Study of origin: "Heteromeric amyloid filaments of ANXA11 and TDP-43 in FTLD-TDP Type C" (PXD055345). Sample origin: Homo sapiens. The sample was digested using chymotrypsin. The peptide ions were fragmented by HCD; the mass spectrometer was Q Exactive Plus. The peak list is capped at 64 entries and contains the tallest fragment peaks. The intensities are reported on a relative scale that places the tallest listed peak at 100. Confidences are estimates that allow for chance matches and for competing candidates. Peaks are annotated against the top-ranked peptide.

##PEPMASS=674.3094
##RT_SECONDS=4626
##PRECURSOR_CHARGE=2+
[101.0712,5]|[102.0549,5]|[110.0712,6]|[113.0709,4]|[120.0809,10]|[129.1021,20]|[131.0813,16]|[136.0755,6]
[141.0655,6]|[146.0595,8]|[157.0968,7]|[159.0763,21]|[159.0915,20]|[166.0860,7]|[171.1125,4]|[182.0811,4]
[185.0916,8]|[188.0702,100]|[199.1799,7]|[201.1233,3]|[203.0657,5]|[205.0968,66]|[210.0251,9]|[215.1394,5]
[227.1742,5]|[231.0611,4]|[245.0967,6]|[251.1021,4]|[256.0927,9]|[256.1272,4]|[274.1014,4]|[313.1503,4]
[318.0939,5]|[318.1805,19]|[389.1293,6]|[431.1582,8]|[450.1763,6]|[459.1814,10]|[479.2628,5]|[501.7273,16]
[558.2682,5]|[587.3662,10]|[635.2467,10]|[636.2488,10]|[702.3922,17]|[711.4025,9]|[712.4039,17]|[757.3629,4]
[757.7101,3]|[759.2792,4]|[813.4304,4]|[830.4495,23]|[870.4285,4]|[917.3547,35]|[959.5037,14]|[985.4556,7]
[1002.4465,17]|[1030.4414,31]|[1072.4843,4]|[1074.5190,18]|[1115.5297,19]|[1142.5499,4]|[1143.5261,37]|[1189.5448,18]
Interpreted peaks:
* 101.0712 = imm Q
* 102.0549 = imm E
* 131.0813 = a2
* 141.0655 = b2-H2O
* 159.0763 = b2
* 159.0915 = imm W
* 199.1799 = internal IL-CO
* 203.0657 = internal SD
* 205.0968 = y1
* 227.1742 = internal IL
* 231.0611 = internal DD
* 256.0927 = b3-H2O
* 274.1014 = b3
* 318.0939 = internal SDD
* 318.1805 = y2
* 389.1293 = b4
* 450.1763 = b8-H2O++
* 459.1814 = b8++
* 587.3662 = y4
* 702.3922 = y5
* 813.4304 = y6-NH3
* 830.4495 = y6
* 917.3547 = b8
* 1002.4465 = a9
* 1030.4414 = b9
* 1074.5190 = y8
* 1115.5297 = a10
* 1143.5261 = b10
* 1189.5448 = y9
Best hit: ASDDEQDRILW
How sure: 99%
Molecular formula: C57H86N16O22 | Calculated mass: 1346.6103 Da | Bond coverage: 9 of 10 | Observed mass: 1346.604 Da